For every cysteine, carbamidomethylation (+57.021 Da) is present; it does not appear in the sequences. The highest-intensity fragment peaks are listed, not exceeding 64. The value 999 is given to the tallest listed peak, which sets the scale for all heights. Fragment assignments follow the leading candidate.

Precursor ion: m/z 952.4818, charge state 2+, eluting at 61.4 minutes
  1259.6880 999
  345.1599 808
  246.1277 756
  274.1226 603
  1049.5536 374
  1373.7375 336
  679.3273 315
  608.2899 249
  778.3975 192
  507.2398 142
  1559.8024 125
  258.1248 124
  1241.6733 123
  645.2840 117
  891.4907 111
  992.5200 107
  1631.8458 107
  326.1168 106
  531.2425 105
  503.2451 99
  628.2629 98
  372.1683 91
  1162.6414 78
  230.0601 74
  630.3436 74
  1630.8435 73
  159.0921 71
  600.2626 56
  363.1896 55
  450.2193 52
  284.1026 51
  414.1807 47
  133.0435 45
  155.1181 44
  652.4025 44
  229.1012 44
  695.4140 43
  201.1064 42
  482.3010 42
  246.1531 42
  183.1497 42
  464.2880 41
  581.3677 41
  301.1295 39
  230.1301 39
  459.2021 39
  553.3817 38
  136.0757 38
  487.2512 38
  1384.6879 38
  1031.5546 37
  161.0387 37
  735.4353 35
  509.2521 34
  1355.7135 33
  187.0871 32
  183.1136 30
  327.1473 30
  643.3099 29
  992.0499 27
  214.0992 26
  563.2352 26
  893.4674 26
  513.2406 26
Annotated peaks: y3 363.1896; y4 450.2193; y5 507.2398; y6 608.2899; y7 679.3273; y8 778.3975; y9 891.4907; y10 992.5200; y11 1049.5536; y12 1162.6414; y13 1259.6880; y13++ 630.3436; y14 1373.7375; y15 1559.8024; y16 1630.8435; b2 274.1226; b3 345.1599; b4 531.2425; b5 645.2840; y11-H2O 1031.5546; y13-H2O 1241.6733; y14-H2O 1355.7135; b3-H2O 327.1473; b5-NH3 628.2629; a1 133.0435; a2 246.1277; a4 503.2451; int AW-CO 230.1301; int AW 258.1248; int WN 301.1295; int AWN 372.1683; int PLGTL 482.3010; int PLGTLV 581.3677; immonium W 159.0921; y16 M+1 1631.8458
Match: CIAWNPLGTLVATGSSEK (prob. 0.99)
Elemental formula: C83H134N22O27S; Calculated monoisotopic mass: 1902.9509 Da; Mass error: -1.0 ppm; Intensity explained: 85%; Bond coverage: 14 of 17; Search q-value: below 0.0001; Protein: Uncharacterized protein (FUG_LOCUS580565, A0A2H3GCK4); Location: 44-61; Order not fixed by the main ion series: C1-I2, S16-K18

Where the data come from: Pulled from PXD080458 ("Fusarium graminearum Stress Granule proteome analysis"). The sample was prepared from Fusarium graminearum. The study characterises heat shock-induced stress granule-like structures in the wheat pathogen Fusarium graminearum, using purification followed by RNA-seq and proteomics. Proteins in the stress granule-enriched fraction were compared with whole-cell lysate under heat shock to find putative stress granule components, such as the mRNA export factor FgYra1. Proteolytic enzyme: trypsin. The mass spectrometer was Q Exactive.